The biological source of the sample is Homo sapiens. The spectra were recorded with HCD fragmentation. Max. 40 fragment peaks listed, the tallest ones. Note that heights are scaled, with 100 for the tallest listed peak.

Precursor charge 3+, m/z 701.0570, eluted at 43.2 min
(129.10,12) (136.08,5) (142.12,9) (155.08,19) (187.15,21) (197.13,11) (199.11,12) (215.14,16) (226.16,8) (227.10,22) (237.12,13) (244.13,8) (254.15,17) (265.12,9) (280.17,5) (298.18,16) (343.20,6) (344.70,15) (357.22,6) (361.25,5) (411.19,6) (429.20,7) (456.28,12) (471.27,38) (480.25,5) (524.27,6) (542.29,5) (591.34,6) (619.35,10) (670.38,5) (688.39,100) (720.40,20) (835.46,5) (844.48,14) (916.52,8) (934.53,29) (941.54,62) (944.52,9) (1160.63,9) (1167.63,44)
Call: LTTYLDKVPEPGVPTETIK
P(correct): 90%
Not ruled out: none in contention
Modified residues: none; Formula: C96H157N21O31; Calculated mass: 2100.1354 Da; From protein: Cyclin-dependent kinase 6 (CDK6, Q00534); Protein's organism: Homo sapiens; Precursor neutral mass: 2100.149 Da
Ion assignments:
m/z 129.10: y1-H2O
m/z 136.08: imm Y
m/z 155.08: internal PG
m/z 187.15: a2
m/z 197.13: b2-H2O
m/z 199.11: internal PT
m/z 215.14: b2
m/z 227.10: internal PE
m/z 237.12: internal TY-CO
m/z 244.13: internal DK
m/z 254.15: internal PGV
m/z 265.12: internal TY
m/z 298.18: b3-H2O
m/z 343.20: internal DKV
m/z 344.70: y6²⁺
m/z 357.22: internal LDK
m/z 361.25: y3
m/z 429.20: internal PTET
m/z 456.28: internal LDKV
m/z 471.27: y9²⁺
m/z 480.25: internal PEPGV
m/z 542.29: internal PTETI
m/z 591.34: y5
m/z 670.38: y6-H2O
m/z 688.39: y6
m/z 835.46: b7
m/z 844.48: y8
m/z 916.52: b8-H2O
m/z 934.53: b8
m/z 941.54: y9
m/z 1160.63: b10
m/z 1167.63: y11